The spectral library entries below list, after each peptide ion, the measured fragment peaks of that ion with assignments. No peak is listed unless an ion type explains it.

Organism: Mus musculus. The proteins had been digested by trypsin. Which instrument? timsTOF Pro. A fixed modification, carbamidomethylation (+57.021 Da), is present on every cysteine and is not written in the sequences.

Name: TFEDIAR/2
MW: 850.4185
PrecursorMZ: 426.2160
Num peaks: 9
221.129 4 a2
249.125 1 b2
277.119 1 int FE
359.239 12 y3
392.147 2 int FED
474.268 23 y4
585.297 12 y5-H2O
603.309 100 y5
750.378 27 y6
Assignment confidence: 0.99